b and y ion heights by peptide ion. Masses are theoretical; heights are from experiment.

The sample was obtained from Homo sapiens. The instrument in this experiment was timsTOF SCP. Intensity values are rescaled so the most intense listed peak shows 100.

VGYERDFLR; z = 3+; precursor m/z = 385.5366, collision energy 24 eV
- 528.267: 100% <y8 2+>
- 435.271: 29% <y3>
- 550.298: 20% <y4>
- 499.756: 17% <y7 2+>
- 288.203: 14% <y2>

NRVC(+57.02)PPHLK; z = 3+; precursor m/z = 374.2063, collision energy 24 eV
- 591.361: 100% <y5>
- 370.220: 92% <b3>
- 397.256: 80% <y3>
- 494.309: 80% <y4>
- 530.250: 79% <b4>
- 271.151: 76% <b2>

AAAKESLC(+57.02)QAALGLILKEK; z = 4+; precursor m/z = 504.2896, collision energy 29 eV
- 743.503: 100% <y6>
- 630.419: 98% <y5>
- 517.334: 84% <y4>
- 558.288: 84% <b6>
- 471.256: 80% <b5>
- 800.524: 78% <y7>
- 404.250: 69% <y3>
- 671.372: 41% <b7>

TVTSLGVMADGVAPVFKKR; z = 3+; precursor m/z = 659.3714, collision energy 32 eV
- 737.914: 100% <y14 2+>
- 387.753: 88% <y6 2+>
- 774.498: 79% <y6>
- 888.495: 79% <y17 2+>
- 794.456: 76% <y15 2+>
- 558.830: 74% <y10 2+>
- 837.972: 71% <y16 2+>
- 594.348: 67% <y11 2+>
- 431.309: 50% <y3>
- 659.869: 50% <y12 2+>
- 709.403: 49% <y13 2+>
- 901.498: 45% <b18 2+>
- 389.203: 44% <b4>
- 423.271: 41% <y7 2+>
- 578.377: 32% <y4>
- 845.536: 23% <y7>
- 944.604: 9% <y8>
- 1032.503: 9% <b11>
- 1318.730: 8% <y12>

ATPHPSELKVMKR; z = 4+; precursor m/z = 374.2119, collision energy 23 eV
- 331.213: 100% <y5 2+>
- 495.792: 82% <y8 2+>
- 434.254: 65% <y3>
- 544.318: 60% <y9 2+>
- 267.165: 53% <y4 2+>
- 612.848: 52% <y10 2+>
- 533.323: 45% <y4>
- 303.214: 42% <y2>
- 774.502: 42% <y6>
- 452.276: 37% <y7 2+>
- 990.576: 33% <y8>
- 661.418: 27% <y5>

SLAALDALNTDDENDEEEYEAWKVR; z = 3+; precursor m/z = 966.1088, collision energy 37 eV
- 456.282: 100% <b5>
- 272.160: 83% <b3>
- 642.346: 56% <b7>
- 1163.509: 55% <y19 2+>
- 343.198: 51% <b4>
- 963.903: 45% <y15 2+>
- 571.309: 44% <b6>
- 1313.083: 40% <y22 2+>
- 201.123: 33% <b2>
- 1080.547: 33% <y8>
- 1014.427: 32% <y16 2+>
- 588.362: 32% <y4>
- 755.430: 30% <b8>
- 869.473: 30% <b9>
- 1127.990: 30% <y18 2+>
- 1071.448: 29% <y17 2+>
- 274.187: 24% <y2>
- 402.282: 24% <y3>
- 906.390: 24% <y14 2+>
- 970.520: 23% <b10>
- 659.399: 20% <y5>
- 951.505: 20% <y7>
- 669.820: 18% <y10 2+>
- 540.777: 14% <y8 2+>
- 1221.022: 13% <y20 2+>
- 1277.564: 13% <y21 2+>
- 788.441: 12% <y6>
- 476.256: 5% <y7 2+>

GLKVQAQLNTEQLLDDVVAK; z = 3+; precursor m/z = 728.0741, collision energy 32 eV
- 838.515: 100% <b8>
- 672.854: 96% <y12 2+>
- 826.454: 93% <b15 2+>
- 500.787: 86% <y9 2+>
- 531.314: 80% <y5>
- 725.430: 80% <b7>
- 416.287: 75% <y4>
- 591.828: 72% <b11 2+>
- 565.309: 69% <y10 2+>
- 646.341: 67% <y6>
- 655.857: 67% <b12 2+>
- 317.218: 66% <y3>
- 398.276: 64% <b4>
- 299.208: 61% <b3>
- 793.425: 52% <y14 2+>
- 933.502: 44% <b17 2+>
- 759.425: 43% <y7>
- 872.509: 43% <y8>
- 1000.567: 42% <y9>
- 712.399: 39% <b13 2+>
- 952.557: 39% <b9>
- 1053.605: 33% <b10>
- 597.372: 31% <b6>
- 526.335: 20% <b5>
- 1129.610: 11% <y10>
- 527.306: 10% <b10 2+>

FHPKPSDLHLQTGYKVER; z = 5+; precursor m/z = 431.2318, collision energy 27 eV
- 510.282: 100% <b4>
- 266.166: 85% <y4 2+>
- 285.135: 85% <b2>
- 426.732: 81% <y7 2+>
- 304.162: 62% <y2>
- 773.405: 58% <y13 2+>
- 1093.600: 58% <y9>
- 852.457: 55% <y7>
- 547.304: 50% <y9 2+>
- 751.410: 47% <y6>
- 922.478: 47% <b8>
- 531.325: 44% <y4>
- 403.230: 41% <y3>
- 694.388: 37% <y5>
- 809.394: 33% <b7>
- 376.208: 33% <y6 2+>
- 980.516: 26% <y8>
- 811.410: 24% <b14 2+>
- 701.367: 8% <b12 2+>

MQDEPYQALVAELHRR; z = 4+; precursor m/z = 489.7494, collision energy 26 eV
- 440.759: 100% <y7 2+>
- 596.849: 77% <y10 2+>
- 260.106: 61% <b2>
- 497.301: 61% <y8 2+>
- 331.220: 54% <y2>
- 391.225: 51% <y6 2+>
- 601.229: 46% <b5>
- 504.176: 45% <b4>
- 375.133: 41% <b3>
- 678.381: 32% <y11 2+>
- 581.363: 11% <y4>
- 532.820: 8% <y9 2+>
- 781.443: 8% <y6>

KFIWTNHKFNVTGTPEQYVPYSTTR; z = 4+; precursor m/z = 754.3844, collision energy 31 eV
- 362.685: 100% <y6 2+>
- 724.362: 52% <y6>
- 1015.018: 34% <b17 2+>
- 721.352: 34% <y12 2+>
- 837.941: 27% <b14 2+>
- 412.219: 24% <y7 2+>
- 1044.523: 22% <y18 2+>
- 464.246: 21% <y4>
- 575.334: 21% <b4>
- 1243.595: 20% <y10>
- 464.245: 19% <b7 2+>
- 622.301: 18% <y10 2+>
- 787.417: 18% <b13 2+>
- 389.255: 17% <b3>
- 927.484: 17% <b7>
- 557.780: 17% <y9 2+>
- 627.310: 16% <y5>
- 986.494: 16% <y8>
- 676.382: 15% <b5>
- 823.431: 13% <y7>
- 1096.550: 13% <b18 2+>
- 377.214: 13% <y3>
- 708.383: 12% <b11 2+>
- 950.989: 9% <b16 2+>
- 1146.084: 8% <b19 2+>
- 1202.647: 3% <b9>

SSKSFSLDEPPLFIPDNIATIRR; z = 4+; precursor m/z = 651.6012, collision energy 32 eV
- 763.446: 100% <y13 2+>
- 528.301: 73% <y9 2+>
- 658.378: 68% <y11 2+>
- 537.267: 62% <b5>
- 426.709: 52% <b8 2+>
- 584.844: 49% <y10 2+>
- 303.166: 49% <b3>
- 539.756: 48% <b10 2+>
- 422.262: 46% <y7 2+>
- 714.920: 42% <y12 2+>
- 545.352: 39% <y4>
- 852.410: 38% <b8>
- 811.972: 33% <y14 2+>
- 729.473: 26% <y6>
- 624.299: 25% <b6>
- 958.543: 22% <y8>
- 981.452: 19% <b9>
- 390.198: 17% <b4>
- 616.389: 17% <y5>
- 444.304: 17% <y3>
- 737.383: 7% <b7>
- 1055.596: 7% <y9>

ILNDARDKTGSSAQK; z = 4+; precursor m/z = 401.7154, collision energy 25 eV
- 678.342: 100% <y7>
- 689.339: 80% <y13 2+>
- 574.805: 77% <y11 2+>
- 632.318: 64% <y12 2+>
- 577.294: 60% <y6>
- 433.241: 59% <y4>
- 586.307: 45% <b11 2+>
- 346.208: 37% <y3>
- 514.280: 36% <b9 2+>
- 806.437: 11% <y8>

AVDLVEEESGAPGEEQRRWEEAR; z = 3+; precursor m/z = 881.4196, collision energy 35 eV
- 286.140: 100% <b3>
- 1008.462: 90% <y17 2+>
- 399.224: 85% <b4>
- 835.903: 83% <y14 2+>
- 1072.983: 78% <y18 2+>
- 1122.517: 60% <y19 2+>
- 771.874: 59% <y12 2+>
- 246.156: 55% <y2>
- 565.794: 55% <y8 2+>
- 879.419: 55% <y15 2+>
- 375.199: 49% <y3>
- 885.420: 43% <b8>
- 498.292: 41% <b5>
- 756.377: 27% <b7>

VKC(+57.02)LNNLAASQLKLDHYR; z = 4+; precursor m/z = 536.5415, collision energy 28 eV
- 475.241: 100% <y3>
- 615.833: 98% <y10 2+>
- 536.284: 91% <b10 2+>
- 580.315: 91% <y9 2+>
- 338.182: 79% <y2>
- 388.201: 75% <b3>
- 944.531: 62% <y7>
- 536.799: 58% <y8 2+>
- 729.371: 58% <b6>
- 651.352: 55% <y11 2+>
- 615.328: 50% <b5>
- 703.352: 11% <y5>
- 831.447: 9% <y6>